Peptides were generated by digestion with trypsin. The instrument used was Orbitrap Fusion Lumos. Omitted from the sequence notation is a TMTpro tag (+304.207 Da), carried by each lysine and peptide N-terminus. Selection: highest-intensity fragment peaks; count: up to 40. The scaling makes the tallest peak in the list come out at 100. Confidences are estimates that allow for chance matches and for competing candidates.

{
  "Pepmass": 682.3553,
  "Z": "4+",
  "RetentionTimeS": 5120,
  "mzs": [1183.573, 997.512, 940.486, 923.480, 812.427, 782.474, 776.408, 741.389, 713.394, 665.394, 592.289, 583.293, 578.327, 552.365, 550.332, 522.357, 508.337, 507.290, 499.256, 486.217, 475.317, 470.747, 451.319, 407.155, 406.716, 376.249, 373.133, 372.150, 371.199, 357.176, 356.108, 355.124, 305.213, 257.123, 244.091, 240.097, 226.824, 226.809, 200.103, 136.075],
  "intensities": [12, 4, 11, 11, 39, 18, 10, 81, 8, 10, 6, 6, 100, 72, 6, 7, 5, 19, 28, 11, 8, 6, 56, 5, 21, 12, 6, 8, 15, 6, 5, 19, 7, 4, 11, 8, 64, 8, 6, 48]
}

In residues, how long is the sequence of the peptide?
It contains 19 residues.

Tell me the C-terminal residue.
K = lysine.

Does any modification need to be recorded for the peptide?
No modification to report.

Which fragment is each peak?
451.319	y1
552.365	y2
782.474	y4
376.249	b1
507.290	b2
578.327	b3
741.389	b4
812.427	b5
940.486	b6
997.512	b7
1183.573	b9
665.394	y3-H2O
550.332	a3
713.394	a4
200.103	int AQ
244.091	int QD
257.123	int AQG
355.124	int EQD-H2O
357.176	int QDL
372.150	int QGAD
373.133	int EQD
407.155	int GADY
486.217	int LEQD
136.075	imm Y
305.213	cleaved tag

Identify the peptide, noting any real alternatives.
AMAYAQGADYLEQDLVMTK
Conf.: 0.99

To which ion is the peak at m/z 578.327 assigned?
The peak at m/z 578.327 is the ion b3, which here means the first 3 residues (AMA), charge 1+.

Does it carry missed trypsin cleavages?
None present.

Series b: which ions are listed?
b1, b2, b3, b4, b5, b6, b7 and b9.